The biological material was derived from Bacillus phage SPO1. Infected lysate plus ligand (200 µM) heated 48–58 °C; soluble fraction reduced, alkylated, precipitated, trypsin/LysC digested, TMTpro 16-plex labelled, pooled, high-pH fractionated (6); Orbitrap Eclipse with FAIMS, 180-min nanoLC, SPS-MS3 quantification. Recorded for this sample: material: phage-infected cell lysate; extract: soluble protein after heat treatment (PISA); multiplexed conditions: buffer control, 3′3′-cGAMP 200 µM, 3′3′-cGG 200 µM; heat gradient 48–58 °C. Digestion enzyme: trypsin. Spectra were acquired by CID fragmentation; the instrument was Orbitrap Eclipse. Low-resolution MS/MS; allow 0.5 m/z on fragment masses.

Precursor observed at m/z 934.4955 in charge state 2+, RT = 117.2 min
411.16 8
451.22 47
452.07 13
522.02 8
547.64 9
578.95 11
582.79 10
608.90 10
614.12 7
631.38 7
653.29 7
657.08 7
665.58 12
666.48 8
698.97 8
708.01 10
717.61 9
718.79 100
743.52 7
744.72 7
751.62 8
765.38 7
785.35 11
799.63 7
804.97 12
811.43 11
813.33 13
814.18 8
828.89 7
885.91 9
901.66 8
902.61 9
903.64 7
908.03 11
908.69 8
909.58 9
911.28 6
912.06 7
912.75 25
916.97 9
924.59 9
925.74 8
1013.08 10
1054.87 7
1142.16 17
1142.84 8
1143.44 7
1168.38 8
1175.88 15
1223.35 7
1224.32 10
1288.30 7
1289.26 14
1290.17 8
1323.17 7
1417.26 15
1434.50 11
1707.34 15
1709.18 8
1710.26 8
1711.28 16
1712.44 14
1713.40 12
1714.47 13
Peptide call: (+304.21)-EEYSLSFEGAK(+304.21) [firm]
Modified residues: a TMTpro tag on the N-terminus and a TMTpro tag on K11 | Calculated monoisotopic mass: 1866.9860 Da | Intensity explained: 26% | Backbone bonds with an ion: 6 of 10 | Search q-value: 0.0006 | Measured neutral mass: 1866.976 Da | Residues the ladder does not order: Y3-S6, F7-E8
Matched peaks: y_1 451.22, y_1 iso1 452.07, y_2 522.02, y_3 578.95, y_9²⁺ 653.29, y_4 or b_3-H2O 708.01, y_10²⁺ 717.61, b_5-H2O 908.03, b_6 1013.08, y_8 or b_7-H2O 1142.16, y_9-NH3 1288.30, b_8 1289.26, b_8 iso1 1290.17, b_10 1417.26, y_10 1434.50